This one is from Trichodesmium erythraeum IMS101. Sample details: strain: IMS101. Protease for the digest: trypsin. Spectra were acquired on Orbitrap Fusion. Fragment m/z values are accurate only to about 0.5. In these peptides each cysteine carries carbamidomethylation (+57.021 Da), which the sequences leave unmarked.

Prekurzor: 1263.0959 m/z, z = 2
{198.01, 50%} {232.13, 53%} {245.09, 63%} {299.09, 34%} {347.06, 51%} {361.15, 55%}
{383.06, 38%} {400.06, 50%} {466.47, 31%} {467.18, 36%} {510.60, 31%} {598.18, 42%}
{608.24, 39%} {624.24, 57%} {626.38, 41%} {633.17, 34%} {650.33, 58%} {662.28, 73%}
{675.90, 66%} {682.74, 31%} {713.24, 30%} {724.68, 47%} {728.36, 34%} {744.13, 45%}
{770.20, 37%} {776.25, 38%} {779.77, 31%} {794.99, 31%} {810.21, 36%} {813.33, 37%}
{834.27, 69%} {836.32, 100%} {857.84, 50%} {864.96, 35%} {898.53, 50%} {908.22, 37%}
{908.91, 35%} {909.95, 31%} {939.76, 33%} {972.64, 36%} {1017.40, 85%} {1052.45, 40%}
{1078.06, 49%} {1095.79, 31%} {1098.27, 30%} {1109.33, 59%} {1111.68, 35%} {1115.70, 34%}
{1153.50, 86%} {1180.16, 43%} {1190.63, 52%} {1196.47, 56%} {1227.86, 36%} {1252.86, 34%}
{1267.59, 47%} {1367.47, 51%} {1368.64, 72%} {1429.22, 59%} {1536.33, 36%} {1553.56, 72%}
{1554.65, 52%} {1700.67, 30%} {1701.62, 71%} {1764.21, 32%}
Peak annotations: y2 +GR = 232.13; y3 +D = 347.06; y5 +NY = 624.24; y7 +LV = 836.32; y9 +SE = 1052.45; y10 +T = 1153.50; y12 +TI = 1367.47; y14 +GE = 1553.56; y15 +F = 1700.67; b7 = 662.28; b3-H2O = 198.01; b4-H2O = 299.09; y14 iso1 = 1554.65
Putative IDs: {"GGTTTPFYFGETITSELVNYDGR": "99%"}
PTMs: none | Elemental formula: C113H165N27O39 | Theoretical neutral mass: 2524.1758 Da | Precursor error: +0.6 ppm | Intensity explained: 25% | Bonds covered: 10 of 22 | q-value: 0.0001 | Species: Trichodesmium erythraeum | Measured neutral mass: 2524.177 Da | Stretches of unproven order: G1-F7, G10-E11, T12-I13, S15-E16, L17-V18, N19-Y20, G22-R23